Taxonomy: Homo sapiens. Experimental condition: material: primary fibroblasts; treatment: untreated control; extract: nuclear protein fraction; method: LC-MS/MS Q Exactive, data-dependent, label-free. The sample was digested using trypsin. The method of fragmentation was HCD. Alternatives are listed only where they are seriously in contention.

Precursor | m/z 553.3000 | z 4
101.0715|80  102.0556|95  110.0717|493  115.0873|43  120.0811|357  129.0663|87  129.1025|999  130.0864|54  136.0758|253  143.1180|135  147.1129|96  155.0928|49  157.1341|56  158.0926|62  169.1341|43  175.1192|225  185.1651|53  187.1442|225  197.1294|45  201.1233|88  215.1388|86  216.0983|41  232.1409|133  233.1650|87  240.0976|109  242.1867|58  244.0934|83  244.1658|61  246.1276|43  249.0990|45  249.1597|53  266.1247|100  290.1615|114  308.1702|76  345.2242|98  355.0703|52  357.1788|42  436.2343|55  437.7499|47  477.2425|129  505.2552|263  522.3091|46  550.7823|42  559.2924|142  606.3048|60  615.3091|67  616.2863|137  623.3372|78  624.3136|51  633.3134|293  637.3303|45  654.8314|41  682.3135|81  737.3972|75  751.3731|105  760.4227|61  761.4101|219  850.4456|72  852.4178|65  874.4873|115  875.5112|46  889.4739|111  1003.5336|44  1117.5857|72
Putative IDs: {"GIHQSTIDLKNELKQC(cam)IGR": 0.99}
Formula: C93H160N30O30S
Error: +3.2 ppm
Explained intensity: 53%
Cleavages seen: 15 of 18
Neutral mass: 2209.171 Da
Peaks accounted for:
175.1192	y1 +R
232.1409	y2 +G
345.2242	y3 +I
505.2552	y4 +C(cam)
633.3134	y5 +Q
761.4101	y6 +K
874.4873	y7 +L
437.7499	y7^2
1003.5336	y8 +E
1117.5857	y9 +N
559.2924	y9^2
623.3372	y10^2 +K
308.1702	b3 +GIH
436.2343	b4 +Q
624.3136	b6 +ST
737.3972	b7 +I
852.4178	b8 +D
158.0926	y1-NH3
616.2863	y5-NH3
550.7823	y9-NH3^2
290.1615	b3-H2O
606.3048	b6-H2O
143.1180	a2
187.1442	internal-TI-CO
197.1294	internal-TI-H2O
215.1388	internal-TI
216.0983	internal-QS
242.1867	internal-LK
244.0934	internal-NE
266.1247	internal-HQ
357.1788	internal-NEL
101.0715	imm Q
102.0556	imm E
110.0717	imm H